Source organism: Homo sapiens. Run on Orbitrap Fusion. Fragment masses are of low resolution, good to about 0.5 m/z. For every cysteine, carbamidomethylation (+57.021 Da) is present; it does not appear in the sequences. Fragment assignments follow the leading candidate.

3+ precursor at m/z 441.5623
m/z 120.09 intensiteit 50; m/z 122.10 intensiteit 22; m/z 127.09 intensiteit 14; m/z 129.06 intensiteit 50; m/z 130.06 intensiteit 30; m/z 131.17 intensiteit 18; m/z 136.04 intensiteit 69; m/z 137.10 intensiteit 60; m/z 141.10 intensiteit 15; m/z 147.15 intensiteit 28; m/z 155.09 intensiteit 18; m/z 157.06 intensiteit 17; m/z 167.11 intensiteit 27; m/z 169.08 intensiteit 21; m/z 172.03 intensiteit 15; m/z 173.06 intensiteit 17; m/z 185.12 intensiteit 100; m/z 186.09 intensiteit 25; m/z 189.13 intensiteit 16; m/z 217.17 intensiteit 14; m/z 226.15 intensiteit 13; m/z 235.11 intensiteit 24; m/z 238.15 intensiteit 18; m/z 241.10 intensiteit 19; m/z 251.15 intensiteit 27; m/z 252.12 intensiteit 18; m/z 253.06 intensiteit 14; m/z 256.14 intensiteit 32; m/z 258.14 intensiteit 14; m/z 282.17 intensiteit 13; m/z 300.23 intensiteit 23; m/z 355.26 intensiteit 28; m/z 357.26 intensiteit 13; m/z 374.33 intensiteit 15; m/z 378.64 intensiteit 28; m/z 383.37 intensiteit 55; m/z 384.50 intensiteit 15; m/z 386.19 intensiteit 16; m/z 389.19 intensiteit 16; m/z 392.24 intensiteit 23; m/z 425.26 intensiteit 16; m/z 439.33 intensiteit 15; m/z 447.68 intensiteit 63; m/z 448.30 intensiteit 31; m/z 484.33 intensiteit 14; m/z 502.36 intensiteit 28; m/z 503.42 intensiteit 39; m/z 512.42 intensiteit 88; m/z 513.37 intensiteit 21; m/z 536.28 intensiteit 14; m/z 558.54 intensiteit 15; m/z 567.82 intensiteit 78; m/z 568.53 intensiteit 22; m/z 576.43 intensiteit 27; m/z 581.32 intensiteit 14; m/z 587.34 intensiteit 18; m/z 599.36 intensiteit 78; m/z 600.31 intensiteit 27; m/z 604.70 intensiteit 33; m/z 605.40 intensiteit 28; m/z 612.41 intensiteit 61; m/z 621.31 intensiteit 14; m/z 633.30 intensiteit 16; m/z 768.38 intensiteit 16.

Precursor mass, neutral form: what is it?
It is 1321.665 Da, since (m/z − 1.00728) × 3 gives that value.

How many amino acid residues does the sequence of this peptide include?
It contains 12 residues.

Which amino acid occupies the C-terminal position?
Arginine (R)

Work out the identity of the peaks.
- 185.12: y1
- 256.14: y2
- 355.26: y3
- 502.36: y4
- 599.36: y5
- 383.37: y6^2+
- 447.68: y7^2+
- 512.42: y8^2+
- 576.43: y9^2+
- 604.70: y10^2+
- 633.30: y11^2+
- 172.03: b3
- 167.11: y1-18
- 238.15: y2-18
- 484.33: y4-18
- 581.32: y5-18
- 282.17: b4-18
- 300.23: b4 or y5^2+
- 120.09: imm. F
- 600.31: y5 isotope

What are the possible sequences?
GGGQEER[+10.0083]PFVAR[+10.0083]
Posterior probability: 0.99

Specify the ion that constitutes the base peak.
m/z 185.12 is assigned as y1, that is, the last residue (R), charge 1+.

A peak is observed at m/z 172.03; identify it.
m/z 172.03 is labelled b3, which refers to the first 3 residues (GGG), charge 1+.

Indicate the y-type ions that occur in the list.
y1, y2, y3, y4, y5, y6, y7, y8, y9, y10 and y11.